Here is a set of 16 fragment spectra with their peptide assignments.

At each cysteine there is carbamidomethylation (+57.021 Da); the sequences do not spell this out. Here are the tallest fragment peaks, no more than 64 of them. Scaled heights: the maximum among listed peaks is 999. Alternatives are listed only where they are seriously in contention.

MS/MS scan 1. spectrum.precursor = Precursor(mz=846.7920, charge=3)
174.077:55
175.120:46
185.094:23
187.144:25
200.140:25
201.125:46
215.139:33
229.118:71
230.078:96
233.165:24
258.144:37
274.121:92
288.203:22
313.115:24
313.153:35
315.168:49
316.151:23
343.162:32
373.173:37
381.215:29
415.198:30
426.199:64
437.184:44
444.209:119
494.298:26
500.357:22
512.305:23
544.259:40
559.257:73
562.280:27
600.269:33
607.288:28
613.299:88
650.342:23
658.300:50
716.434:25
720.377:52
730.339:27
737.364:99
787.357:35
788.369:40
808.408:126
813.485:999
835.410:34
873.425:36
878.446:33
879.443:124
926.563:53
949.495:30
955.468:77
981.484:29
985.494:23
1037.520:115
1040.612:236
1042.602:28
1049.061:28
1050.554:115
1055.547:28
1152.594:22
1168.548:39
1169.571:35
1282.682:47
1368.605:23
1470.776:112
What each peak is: 175.120 -> y1 +R; 288.203 -> y2 +I; 500.357 -> y4 +VI; 716.434 -> y6 +SE; 813.485 -> y7 +P; 926.563 -> y8 +I; 1040.612 -> y9 +N; 1470.776 -> y13; 230.078 -> b3 +DGG; 343.162 -> b4 +L; 444.209 -> b5 +T; 426.199 -> b5-18; 315.168 -> a4; 185.094 -> internal PS; 187.144 -> internal LT-28; 201.125 -> internal SI; 215.139 -> internal LT; 229.118 -> internal EV; 316.151 -> internal SEV
Possible identities: {"DGGLTPSITILGCNVNIPSEVIIR": "90%"}
Chemical formula: C110H188N30O36S
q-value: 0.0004

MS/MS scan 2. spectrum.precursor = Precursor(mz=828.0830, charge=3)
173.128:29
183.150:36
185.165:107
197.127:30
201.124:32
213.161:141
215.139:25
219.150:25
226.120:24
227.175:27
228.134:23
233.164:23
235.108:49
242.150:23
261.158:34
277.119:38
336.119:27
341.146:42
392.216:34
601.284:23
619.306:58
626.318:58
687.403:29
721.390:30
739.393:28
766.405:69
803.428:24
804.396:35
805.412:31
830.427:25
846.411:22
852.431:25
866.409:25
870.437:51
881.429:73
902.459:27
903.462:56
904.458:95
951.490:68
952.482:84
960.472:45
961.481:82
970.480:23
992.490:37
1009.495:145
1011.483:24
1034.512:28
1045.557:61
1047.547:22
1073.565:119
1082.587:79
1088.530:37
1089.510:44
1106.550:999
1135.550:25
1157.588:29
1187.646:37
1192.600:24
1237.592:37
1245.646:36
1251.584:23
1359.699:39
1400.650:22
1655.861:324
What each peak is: 392.216 -> y4; 766.405 -> y7 +FNL; 881.429 -> y8 +D; 952.482 -> y9 +A; 1009.495 -> y10 +G; 1106.550 -> y11 +P; 1237.592 -> y12 +M; 619.306 -> y12^2; 1400.650 -> y13 +Y; 1135.550 -> y22^2; 213.161 -> b2 +IV; 1082.587 -> b11; 1245.646 -> b12 +Y; 1088.530 -> y11-18; 1089.510 -> y11-17; 951.490 -> b10-18; 185.165 -> a2; 197.127 -> internal TI-18; 215.139 -> internal TI; 226.120 -> internal PGA; 228.134 -> internal NL; 341.146 -> internal PGAD
Possible identities: {"IVMPSVSGPTIYMPGADFNLTGSK": "90%"}
Chemical formula: C111H176N26O34S2
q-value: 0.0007

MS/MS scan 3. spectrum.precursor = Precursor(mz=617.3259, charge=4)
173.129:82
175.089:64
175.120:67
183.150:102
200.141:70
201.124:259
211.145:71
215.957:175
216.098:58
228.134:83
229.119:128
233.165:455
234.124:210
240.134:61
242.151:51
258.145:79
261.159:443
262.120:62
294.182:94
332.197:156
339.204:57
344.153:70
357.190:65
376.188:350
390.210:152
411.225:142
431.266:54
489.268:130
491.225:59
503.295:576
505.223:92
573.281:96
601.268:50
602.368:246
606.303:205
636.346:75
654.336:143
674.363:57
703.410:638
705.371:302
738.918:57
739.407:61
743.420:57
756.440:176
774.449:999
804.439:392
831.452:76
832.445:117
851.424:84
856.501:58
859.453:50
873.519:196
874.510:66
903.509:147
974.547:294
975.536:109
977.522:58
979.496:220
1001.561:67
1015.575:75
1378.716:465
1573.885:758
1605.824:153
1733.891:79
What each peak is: 294.182 -> y2 +FK; 743.420 -> y6; 856.501 -> y7 +L; 738.918 -> y12^2; 1573.885 -> y13 +P; 258.145 -> b3 +VSA; 240.134 -> b3-18
Possible identities: {"VSAMEDFLPLQLEHLHIAQFK": "90%"}
Chemical formula: C114H176N28O31S
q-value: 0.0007

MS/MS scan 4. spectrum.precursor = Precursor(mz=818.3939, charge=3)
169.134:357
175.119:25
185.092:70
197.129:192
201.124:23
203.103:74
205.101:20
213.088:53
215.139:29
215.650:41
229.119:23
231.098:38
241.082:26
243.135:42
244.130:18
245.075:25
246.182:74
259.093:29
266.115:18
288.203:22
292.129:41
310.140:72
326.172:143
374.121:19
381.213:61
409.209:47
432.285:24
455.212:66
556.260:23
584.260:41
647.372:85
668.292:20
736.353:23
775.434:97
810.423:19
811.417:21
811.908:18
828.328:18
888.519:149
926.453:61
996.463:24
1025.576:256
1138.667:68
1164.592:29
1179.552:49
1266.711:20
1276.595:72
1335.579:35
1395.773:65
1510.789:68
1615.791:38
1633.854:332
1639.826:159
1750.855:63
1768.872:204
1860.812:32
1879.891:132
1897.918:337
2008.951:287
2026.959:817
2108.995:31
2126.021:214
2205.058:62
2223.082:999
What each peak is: 246.182 -> y2 +VK; 432.285 -> y4 +SV; 647.372 -> y6 +SQ; 775.434 -> y7 +Q; 888.519 -> y8 +L; 1025.576 -> y9 +H; 1138.667 -> y10 +L; 1266.711 -> y11 +Q; 1395.773 -> y12 +E; 1510.789 -> y13 +D; 1639.826 -> y14 +E; 1768.872 -> y15 +E; 1897.918 -> y16 +E; 2026.959 -> y17 +E; 2126.021 -> y18 +V; 2223.082 -> y19 +P; 231.098 -> b2 +ET; 556.260 -> b5 +PVE; 811.417 -> y14-18^2; 811.908 -> y14-17^2; 1750.855 -> y15-18; 1879.891 -> y16-18; 2008.951 -> y17-18; 2108.995 -> y18-17; 2205.058 -> y19-18; 213.088 -> b2-18; 310.140 -> b3-18; 409.209 -> b4-18; 203.103 -> a2; 169.134 -> internal PV-28; 197.129 -> internal PV; 201.124 -> internal VE-28; 229.119 -> internal VE; 241.082 -> internal EE-18; 245.075 -> internal ED; 259.093 -> internal EE; 326.172 -> internal PVE; 374.121 -> internal EED; 455.212 -> internal PVEE; 584.260 -> internal PVEEE
Possible identities: {"ETPVEEEEDEQLHLQSQSVVK": "99%"}
Chemical formula: C103H165N27O42
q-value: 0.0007

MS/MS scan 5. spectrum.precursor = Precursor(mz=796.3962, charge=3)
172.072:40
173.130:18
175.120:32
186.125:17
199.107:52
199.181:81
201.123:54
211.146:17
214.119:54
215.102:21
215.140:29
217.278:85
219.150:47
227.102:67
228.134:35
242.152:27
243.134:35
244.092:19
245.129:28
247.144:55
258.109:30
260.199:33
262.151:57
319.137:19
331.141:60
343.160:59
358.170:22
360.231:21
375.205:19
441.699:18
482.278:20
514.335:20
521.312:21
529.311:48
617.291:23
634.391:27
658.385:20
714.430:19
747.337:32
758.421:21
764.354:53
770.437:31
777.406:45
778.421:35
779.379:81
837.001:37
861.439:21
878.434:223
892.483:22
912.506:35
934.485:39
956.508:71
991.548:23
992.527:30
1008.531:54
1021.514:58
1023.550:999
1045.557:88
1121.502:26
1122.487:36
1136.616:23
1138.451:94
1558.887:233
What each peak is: 260.199 -> y2 +IK; 521.312 -> y4 +NF; 634.391 -> y5 +L; 1023.550 -> y8 +PEY; 1136.616 -> y9 +I; 247.144 -> b2 +VF; 360.231 -> b3 +I; 1138.451 -> b9; 219.150 -> a2; 375.205 -> internal LNF; 617.291 -> internal PEYLN
Possible identities: {"VFIMDNCEELIPEYLNFIK": "90%"}
Chemical formula: C110H167N23O32S2
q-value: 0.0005

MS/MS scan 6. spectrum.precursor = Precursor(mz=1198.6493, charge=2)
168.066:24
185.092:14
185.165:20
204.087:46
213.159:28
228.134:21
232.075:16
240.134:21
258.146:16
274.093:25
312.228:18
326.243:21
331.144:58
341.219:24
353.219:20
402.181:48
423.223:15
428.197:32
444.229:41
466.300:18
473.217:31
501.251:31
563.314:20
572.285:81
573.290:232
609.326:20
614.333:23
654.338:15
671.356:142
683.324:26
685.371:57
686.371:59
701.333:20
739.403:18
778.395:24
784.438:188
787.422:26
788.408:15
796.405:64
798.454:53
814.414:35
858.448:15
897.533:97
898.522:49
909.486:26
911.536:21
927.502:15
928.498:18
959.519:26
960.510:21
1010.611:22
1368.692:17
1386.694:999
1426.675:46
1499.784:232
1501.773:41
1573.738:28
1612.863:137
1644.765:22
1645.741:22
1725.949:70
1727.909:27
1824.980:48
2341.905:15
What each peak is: 573.290 -> y5; 686.371 -> y6 +L; 787.422 -> y7 +T; 858.448 -> y8 +A; 959.519 -> y9 +T; 1386.694 -> y13; 1499.784 -> y14 +I; 1612.863 -> y15 +I; 1725.949 -> y16 +I; 331.144 -> b3 +VAC; 444.229 -> b4 +L; 572.285 -> b5 +Q; 671.356 -> b6 +V; 784.438 -> b7 +I; 897.533 -> b8 +I; 1010.611 -> b9 +I; 258.146 -> y2-18; 1368.692 -> y13-18; 654.338 -> b6-17; 185.165 -> internal VI-28; 213.159 -> internal VI; 228.134 -> internal QV; 232.075 -> internal AC; 326.243 -> internal VII; 341.219 -> internal LQV; 402.181 -> internal CLQ; 428.197 -> internal IPCG; 473.217 -> internal ACLQ; 501.251 -> internal CLQV
Possible identities: {"VACLQVIIIPCGITATLPEAEK": "99%"}
Chemical formula: C106H182N26O32S2
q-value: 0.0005

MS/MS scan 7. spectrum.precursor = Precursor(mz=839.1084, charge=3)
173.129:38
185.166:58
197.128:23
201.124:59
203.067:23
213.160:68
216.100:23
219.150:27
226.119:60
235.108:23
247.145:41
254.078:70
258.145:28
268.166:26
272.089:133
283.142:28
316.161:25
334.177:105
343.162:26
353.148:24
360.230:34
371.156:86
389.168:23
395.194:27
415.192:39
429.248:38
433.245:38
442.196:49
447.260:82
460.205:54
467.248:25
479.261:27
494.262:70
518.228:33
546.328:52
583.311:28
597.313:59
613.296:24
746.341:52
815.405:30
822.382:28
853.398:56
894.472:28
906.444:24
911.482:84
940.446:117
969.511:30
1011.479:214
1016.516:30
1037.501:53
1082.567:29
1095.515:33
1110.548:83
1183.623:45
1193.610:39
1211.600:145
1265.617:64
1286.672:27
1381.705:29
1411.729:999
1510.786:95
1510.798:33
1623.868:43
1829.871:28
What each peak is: 969.511 -> y8; 1411.729 -> y12; 1510.798 -> y13 +V; 1623.868 -> y14 +I; 203.067 -> b2 +DS; 389.168 -> b4 +SV; 460.205 -> b5 +A; 583.311 -> y10-18^2; 272.089 -> b3-18; 371.156 -> b4-18; 442.196 -> b5-18; 258.145 -> internal SVA; 334.177 -> internal VSF; 360.230 -> internal FVI; 433.245 -> internal VSFV; 447.260 -> internal SFVI; 479.261 -> internal HIEV
Possible identities: {"DSSVAVSFVIVPMTLESQHIEVK": "90%"}
Chemical formula: C112H183N27O36S
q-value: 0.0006

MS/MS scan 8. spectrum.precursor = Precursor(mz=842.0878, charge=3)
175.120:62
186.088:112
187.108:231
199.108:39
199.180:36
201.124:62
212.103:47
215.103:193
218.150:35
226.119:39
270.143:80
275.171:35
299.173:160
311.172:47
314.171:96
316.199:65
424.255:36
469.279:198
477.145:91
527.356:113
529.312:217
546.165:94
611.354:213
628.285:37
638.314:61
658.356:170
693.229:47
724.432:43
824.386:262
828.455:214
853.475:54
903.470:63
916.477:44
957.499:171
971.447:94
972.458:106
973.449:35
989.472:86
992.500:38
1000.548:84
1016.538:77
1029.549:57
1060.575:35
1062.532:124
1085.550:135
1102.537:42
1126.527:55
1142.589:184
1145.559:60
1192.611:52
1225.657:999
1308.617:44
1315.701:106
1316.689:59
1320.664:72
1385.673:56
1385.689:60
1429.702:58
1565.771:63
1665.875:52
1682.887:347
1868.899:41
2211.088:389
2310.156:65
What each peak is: 175.120 -> y1 +R; 529.312 -> y5; 658.356 -> y6 +E; 828.455 -> y8 +GI; 957.499 -> y9 +E; 1085.550 -> y10 +Q; 1429.702 -> y13 +CAL; 1062.532 -> y20^2; 2211.088 -> y21 +S; 2310.156 -> y22 +V; 215.103 -> b2 +DV; 314.171 -> b3 +V; 628.285 -> b12^2; 1308.617 -> b13-18; 989.472 -> b19-18^2; 187.108 -> a2
Possible identities: {"DVVSGAQTSLHCALQEGIEPLSGR": "90%"}
Chemical formula: C105H174N32O38S
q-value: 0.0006

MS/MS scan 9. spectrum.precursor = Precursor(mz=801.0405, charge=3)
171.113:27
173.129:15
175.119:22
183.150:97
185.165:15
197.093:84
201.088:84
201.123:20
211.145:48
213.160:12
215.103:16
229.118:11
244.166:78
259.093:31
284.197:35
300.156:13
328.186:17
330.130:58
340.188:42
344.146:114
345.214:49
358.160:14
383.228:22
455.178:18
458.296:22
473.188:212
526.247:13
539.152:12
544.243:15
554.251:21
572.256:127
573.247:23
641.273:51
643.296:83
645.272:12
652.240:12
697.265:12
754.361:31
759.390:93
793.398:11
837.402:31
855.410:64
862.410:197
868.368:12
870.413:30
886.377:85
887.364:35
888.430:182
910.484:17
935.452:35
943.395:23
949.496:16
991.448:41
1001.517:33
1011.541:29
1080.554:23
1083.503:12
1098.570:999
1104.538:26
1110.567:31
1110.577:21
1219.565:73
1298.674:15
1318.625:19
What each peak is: 244.166 -> y2 +PK; 345.214 -> y3 +T; 458.296 -> y4 +I; 759.390 -> y7 +GED; 888.430 -> y8 +E; 1001.517 -> y9 +I; 1098.570 -> y10 +P; 1298.674 -> y12 +SI; 215.103 -> b2 +[Acetyl]-TA; 344.146 -> b3 +E; 473.188 -> b4 +E; 572.256 -> b5 +V; 643.296 -> b6 +A; 886.377 -> b8 +NE; 943.395 -> b9 +G; 328.186 -> y3-17; 1080.554 -> y10-18; 197.093 -> b2-18; 455.178 -> b4-18; 554.251 -> b5-18; 868.368 -> b8-18; 171.113 -> internal VA; 173.129 -> internal SI-28; 183.150 -> internal IP-28; 201.088 -> internal AE; 201.123 -> internal SI; 211.145 -> internal IP; 229.118 -> internal EV; 259.093 -> internal EE; 300.156 -> internal EVA; 330.130 -> internal AEE; 340.188 -> internal PIE; 358.160 -> internal EEV; 526.247 -> internal PIEGE
Possible identities: {"[Acetyl]-TAEEVANEGCSIPIEGEDITPK": "99%"}
Chemical formula: C100H161N25O41S
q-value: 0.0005

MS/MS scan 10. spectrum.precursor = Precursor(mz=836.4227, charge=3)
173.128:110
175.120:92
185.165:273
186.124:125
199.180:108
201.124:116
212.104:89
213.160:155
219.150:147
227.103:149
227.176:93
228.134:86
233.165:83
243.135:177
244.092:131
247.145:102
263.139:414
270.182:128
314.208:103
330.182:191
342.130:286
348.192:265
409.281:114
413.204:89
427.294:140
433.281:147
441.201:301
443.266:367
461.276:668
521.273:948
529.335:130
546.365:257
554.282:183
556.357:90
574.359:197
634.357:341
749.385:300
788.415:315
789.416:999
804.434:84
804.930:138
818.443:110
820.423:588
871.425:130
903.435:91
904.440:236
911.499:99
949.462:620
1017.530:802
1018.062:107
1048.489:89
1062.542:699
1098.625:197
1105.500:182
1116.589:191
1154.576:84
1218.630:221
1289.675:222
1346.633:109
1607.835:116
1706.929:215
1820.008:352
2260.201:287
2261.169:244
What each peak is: 521.273 -> y4; 634.357 -> y5 +L; 749.385 -> y6 +D; 820.423 -> y7 +A; 949.462 -> y8 +E; 1062.542 -> y9 +L; 1218.630 -> y11 +GV; 1289.675 -> y12 +A; 1116.589 -> y21^2; 1048.489 -> b10; 1105.500 -> b11 +G; 1346.633 -> b14 +LAG; 228.134 -> internal AGV; 270.182 -> internal GVL
Possible identities: {"STSSLESNLEGLAGVLEADLPNYK": "99%"}
Chemical formula: C108H175N27O41
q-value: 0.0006

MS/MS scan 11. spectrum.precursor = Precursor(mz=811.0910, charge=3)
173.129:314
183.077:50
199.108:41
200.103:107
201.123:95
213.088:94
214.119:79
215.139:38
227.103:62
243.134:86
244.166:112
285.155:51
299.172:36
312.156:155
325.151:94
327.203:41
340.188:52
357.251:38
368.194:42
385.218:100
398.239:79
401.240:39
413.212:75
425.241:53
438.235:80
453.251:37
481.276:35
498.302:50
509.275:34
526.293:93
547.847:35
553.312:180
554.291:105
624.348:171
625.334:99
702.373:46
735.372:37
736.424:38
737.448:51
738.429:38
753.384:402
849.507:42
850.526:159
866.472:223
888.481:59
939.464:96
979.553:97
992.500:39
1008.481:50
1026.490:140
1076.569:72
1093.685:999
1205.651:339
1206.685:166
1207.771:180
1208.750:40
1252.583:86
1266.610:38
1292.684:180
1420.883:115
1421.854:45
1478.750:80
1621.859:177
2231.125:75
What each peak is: 385.218 -> y3 +HTK; 553.312 -> y5 +PA; 624.348 -> y6 +A; 753.384 -> y7 +E; 866.472 -> y8 +L; 979.553 -> y9 +L; 1205.651 -> y11 +PE; 1292.684 -> y12 +S; 1478.750 -> y13 +W; 2231.125 -> y20; 201.123 -> b2 +SI; 368.194 -> y3-17; 735.372 -> y7-18; 481.276 -> y9-18^2; 173.129 -> a2; 312.156 -> internal PDV; 340.188 -> internal PEL; 425.241 -> internal IPDV
Possible identities: {"SIPDVLEAQWSPELLEAPAHTK": "90%"}
Chemical formula: C110H171N27O35
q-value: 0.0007

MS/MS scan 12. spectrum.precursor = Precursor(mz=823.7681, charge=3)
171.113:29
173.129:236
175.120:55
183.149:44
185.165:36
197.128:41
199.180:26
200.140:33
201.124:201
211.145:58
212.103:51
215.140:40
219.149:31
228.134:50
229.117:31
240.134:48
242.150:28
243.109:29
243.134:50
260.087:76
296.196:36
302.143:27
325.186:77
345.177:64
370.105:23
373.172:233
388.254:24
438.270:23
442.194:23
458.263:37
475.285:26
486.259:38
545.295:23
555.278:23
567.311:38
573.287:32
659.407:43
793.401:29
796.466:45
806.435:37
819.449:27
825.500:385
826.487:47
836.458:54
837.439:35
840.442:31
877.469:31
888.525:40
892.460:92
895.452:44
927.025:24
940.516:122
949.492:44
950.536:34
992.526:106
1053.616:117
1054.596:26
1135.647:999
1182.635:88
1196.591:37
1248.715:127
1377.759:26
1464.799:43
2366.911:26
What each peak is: 388.254 -> y4; 475.285 -> y5 +S; 659.407 -> y7 +AL; 796.466 -> y8 +H; 1135.647 -> y11 +PEL; 1248.715 -> y12 +L; 1377.759 -> y13 +E; 1464.799 -> y14 +S; 806.435 -> y15^2 +F; 892.460 -> y17^2 +GD; 992.526 -> y19^2 +SL; 201.124 -> b2 +IS; 373.172 -> b4 +GD; 486.259 -> b5 +I; 573.287 -> b6 +S; 458.263 -> y5-17; 240.134 -> b3-18; 555.278 -> b6-18; 173.129 -> a2; 345.177 -> a4; 545.295 -> a6; 171.113 -> internal LG; 183.149 -> internal LP-28; 211.145 -> internal LP; 215.140 -> internal EL-28; 229.117 -> internal DI; 242.150 -> internal AGL; 243.134 -> internal EL; 260.087 -> internal SGD
Possible identities: {"ISGDISLGDFSELPELHALSAGLK": "99%"}
Chemical formula: C110H177N27O37
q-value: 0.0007

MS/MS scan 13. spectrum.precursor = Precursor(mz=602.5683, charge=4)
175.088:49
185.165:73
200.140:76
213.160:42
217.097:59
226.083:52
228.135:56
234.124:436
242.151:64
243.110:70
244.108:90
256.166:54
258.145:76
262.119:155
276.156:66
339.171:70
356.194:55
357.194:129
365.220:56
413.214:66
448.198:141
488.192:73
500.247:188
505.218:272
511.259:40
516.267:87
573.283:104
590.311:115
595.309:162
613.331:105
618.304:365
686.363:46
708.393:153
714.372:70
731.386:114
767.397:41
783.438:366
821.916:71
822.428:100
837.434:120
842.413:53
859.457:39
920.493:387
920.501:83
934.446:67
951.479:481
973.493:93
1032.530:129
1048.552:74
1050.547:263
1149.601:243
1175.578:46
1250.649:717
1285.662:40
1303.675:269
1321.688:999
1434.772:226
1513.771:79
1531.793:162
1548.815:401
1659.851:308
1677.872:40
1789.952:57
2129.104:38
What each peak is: 276.156 -> y2 +EK; 413.214 -> y3 +H; 500.247 -> y4 +S; 613.331 -> y5 +L; 783.438 -> y7 +GL; 920.493 -> y8 +H; 1048.552 -> y9 +Q; 1149.601 -> y10 +T; 1250.649 -> y11 +T; 1321.688 -> y12 +A; 1434.772 -> y13 +L; 1548.815 -> y14 +N; 1789.952 -> y16 +IQ; 262.119 -> b2 +NF; 448.198 -> b3 +W; 505.218 -> b4 +G; 618.304 -> b5 +L; 731.386 -> b6 +I; 973.493 -> b8 +QN; 258.145 -> y2-18; 516.267 -> y9-17^2; 1303.675 -> y12-18; 1531.793 -> y14-17; 1659.851 -> y15-17; 2129.104 -> y19-17; 244.108 -> b2-18; 488.192 -> b4-17; 842.413 -> b7-17; 234.124 -> a2; 590.311 -> a5; 200.140 -> internal NL-28; 228.135 -> internal NL; 242.151 -> internal IQ; 243.110 -> internal QN; 356.194 -> internal IQN; 357.194 -> internal WGL
Possible identities: {"NFWGLIQNLATTQHGLLSHEK": "99%"}
Chemical formula: C109H167N31O31
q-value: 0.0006

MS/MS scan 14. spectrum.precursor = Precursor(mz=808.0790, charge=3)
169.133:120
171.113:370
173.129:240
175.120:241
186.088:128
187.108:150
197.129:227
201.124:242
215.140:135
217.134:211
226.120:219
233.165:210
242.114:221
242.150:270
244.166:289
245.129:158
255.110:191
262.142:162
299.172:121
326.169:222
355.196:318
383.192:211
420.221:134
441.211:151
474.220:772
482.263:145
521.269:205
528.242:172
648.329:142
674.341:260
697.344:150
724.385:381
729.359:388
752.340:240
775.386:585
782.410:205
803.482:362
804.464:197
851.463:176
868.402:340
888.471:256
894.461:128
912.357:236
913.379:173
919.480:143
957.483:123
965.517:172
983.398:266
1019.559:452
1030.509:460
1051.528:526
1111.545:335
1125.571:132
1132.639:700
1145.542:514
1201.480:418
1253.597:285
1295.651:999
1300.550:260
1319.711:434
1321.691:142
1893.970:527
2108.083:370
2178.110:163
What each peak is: 262.142 -> y2 +DK; 474.220 -> y4 +PD; 674.341 -> y6 +SL; 775.386 -> y7 +T; 888.471 -> y8 +I; 1051.528 -> y9 +Y; 1295.651 -> y11 +PF; 648.329 -> y11^2; 186.088 -> b2 +AN; 255.110 -> b3-18; 894.461 -> b10-18; 226.120 -> internal PGA; 242.114 -> internal SPG; 355.196 -> internal LSPG; 441.211 -> internal PGASQ
Possible identities: {"ANSITLSPGASQPFYITSLPDDK": "90%"}
Chemical formula: C108H168N26O37
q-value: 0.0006

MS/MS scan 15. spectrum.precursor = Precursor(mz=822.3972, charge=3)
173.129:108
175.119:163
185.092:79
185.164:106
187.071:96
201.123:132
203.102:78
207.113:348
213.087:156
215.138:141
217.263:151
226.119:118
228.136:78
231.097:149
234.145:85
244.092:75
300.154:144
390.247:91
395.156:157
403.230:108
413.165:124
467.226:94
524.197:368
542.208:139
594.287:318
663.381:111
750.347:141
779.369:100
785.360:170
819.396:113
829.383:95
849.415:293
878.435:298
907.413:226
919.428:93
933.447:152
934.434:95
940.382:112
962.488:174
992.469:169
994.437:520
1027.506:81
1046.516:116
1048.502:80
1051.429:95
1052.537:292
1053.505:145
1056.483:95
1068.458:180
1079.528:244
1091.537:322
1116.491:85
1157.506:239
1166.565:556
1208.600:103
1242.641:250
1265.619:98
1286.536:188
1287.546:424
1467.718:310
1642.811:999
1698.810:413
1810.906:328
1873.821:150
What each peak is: 390.247 -> y3 +SRK; 1079.528 -> y10; 1166.565 -> y11 +S; 1265.619 -> y12 +V; 1467.718 -> y14 +TT; 849.415 -> y16^2 +TE; 1810.906 -> y17 +I; 962.488 -> y18^2 +L; 413.165 -> b4; 542.208 -> b5 +E; 395.156 -> b4-18; 524.197 -> b5-18
Possible identities: {"[Gln->pyro-Glu]-QAETELITETTVSGSSEITDSRK": "90%"}
Chemical formula: C101H169N27O44
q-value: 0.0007

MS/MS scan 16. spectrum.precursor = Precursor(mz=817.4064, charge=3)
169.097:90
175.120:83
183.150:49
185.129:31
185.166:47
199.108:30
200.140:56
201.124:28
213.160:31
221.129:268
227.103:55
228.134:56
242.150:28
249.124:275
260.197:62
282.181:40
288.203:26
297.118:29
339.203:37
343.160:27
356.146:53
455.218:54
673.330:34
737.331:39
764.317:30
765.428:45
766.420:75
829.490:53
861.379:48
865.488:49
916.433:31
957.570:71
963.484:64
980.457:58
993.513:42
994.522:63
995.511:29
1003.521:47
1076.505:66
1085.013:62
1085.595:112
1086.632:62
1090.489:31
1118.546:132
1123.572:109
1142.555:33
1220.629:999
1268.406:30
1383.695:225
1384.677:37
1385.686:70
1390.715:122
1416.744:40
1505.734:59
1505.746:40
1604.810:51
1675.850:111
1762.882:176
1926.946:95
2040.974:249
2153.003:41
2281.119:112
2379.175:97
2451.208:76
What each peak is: 175.120 -> y1 +R; 288.203 -> y2 +L; 829.490 -> y7; 957.570 -> y8 +K; 1390.715 -> y11 +CCI; 1505.746 -> y12 +D; 1604.810 -> y13 +V; 1675.850 -> y14 +A; 1762.882 -> y15 +S; 963.484 -> y16^2 +Y; 2040.974 -> y17 +D; 1085.013 -> y18^2 +Q; 2379.175 -> y20 +PL; 169.097 -> b2 +AP; 282.181 -> b3 +L; 1076.505 -> y18-17^2; 339.203 -> internal PLQ
Possible identities: {"APLQDYSAVDCCIKDEVVVLR": "99%"}
Chemical formula: C105H172N28O35S2
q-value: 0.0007

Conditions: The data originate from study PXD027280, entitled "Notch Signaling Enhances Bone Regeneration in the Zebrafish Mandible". The material is from Danio rerio. Homogenized mandible tissue protein (200 µg) digested by FASP with LysC and trypsin, C18 desalted; nanoUPLC 180 min reversed-phase gradient on Q Exactive HF, positive ESI, Top15 data-dependent HCD. The digestion used trypsin. Note that the instrument was Q Exactive HF. The peak lists were processed by MaxQuant, which moves fragments of known charge to their 1+ m/z.